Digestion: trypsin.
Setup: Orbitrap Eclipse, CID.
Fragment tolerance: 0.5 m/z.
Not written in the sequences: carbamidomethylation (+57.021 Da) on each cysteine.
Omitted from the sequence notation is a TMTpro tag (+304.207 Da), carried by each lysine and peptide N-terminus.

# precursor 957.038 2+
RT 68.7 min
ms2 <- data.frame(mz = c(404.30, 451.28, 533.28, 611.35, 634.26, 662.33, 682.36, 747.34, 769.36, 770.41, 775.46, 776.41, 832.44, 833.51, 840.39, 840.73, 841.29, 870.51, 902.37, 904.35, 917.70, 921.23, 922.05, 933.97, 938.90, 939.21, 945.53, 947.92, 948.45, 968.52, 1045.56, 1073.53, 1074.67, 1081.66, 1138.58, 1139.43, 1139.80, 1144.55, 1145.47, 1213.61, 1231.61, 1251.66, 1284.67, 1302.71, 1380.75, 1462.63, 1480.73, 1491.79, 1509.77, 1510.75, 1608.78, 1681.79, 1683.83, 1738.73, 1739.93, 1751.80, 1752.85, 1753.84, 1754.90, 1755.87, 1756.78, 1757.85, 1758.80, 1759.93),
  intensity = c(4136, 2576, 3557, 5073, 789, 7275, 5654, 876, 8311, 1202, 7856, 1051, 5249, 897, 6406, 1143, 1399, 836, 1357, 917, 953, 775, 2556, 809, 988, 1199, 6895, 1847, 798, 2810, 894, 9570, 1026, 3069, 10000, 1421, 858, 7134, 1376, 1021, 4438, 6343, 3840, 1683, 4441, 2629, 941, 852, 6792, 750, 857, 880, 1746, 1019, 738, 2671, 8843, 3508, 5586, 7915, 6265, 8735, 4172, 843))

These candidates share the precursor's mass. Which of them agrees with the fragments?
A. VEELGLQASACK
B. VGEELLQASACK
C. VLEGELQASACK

VEELGLQASACK, option A.

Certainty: very strong
Ion assignments: 404.30: b1; 451.28: y1; 533.28: b2; 611.35: y2; 634.26: a3; 662.33: b3; 682.36: y3; 747.34: a4; 769.36: y4; 770.41: y4 M+1; 775.46: b4; 776.41: b4 M+1; 832.44: b5; 833.51: b5 M+1; 840.39: y5; 945.53: b6; 947.92: parent-H2O++; 968.52: y6; 1045.56: a7; 1073.53: b7; 1074.67: b7 M+1; 1081.66: y7; 1138.58: y8; 1139.43: y8 M+1; 1144.55: b8; 1145.47: b8 M+1; 1213.61: b9-H2O; 1231.61: b9; 1251.66: y9; 1284.67: b10-H2O; 1302.71: b10; 1380.75: y10; 1462.63: b11; 1491.79: y11-H2O; 1509.77: y11; 1510.75: y11 M+1